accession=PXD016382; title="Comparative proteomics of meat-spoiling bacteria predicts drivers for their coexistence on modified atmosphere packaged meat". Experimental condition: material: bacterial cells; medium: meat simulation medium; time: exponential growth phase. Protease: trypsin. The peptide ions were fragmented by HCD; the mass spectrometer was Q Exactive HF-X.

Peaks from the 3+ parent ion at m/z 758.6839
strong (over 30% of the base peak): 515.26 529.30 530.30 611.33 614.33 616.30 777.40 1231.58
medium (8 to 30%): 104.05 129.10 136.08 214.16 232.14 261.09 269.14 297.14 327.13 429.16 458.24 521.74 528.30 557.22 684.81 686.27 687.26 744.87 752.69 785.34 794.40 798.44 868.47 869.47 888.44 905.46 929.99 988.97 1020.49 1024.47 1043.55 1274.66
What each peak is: 515.26 = y5; 614.33 = y6; 777.40 = y7; 1231.58 = y11; 616.30 = y11^2; 232.14 = y2; 905.46 = y8; 458.24 = y4; 136.08 = imm. Y; 752.69 = p-H2O^3; 104.05 = imm. M; 261.09 = ME internal; 687.26 = b5; 744.87 = y13^2; 988.97 = y17^2; 429.16 = b3; 1020.49 = y9; 327.13 = PND internal; 794.40 = y14^2; 888.44 = y8-NH3
Likeliest peptide: [-17.0265]-QWMEEVKEPNDQYVGPEGR (confidence 99%)
Calculated monoisotopic mass: 2273.0059 Da | Precursor error: +10.5 ppm | Matched intensity: 49% | Bonds covered: 12 of 18 | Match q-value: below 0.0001 | Residues whose order the peaks leave open: Q1-W2, K7-E8, P9-N10, P16-E17, G18-R19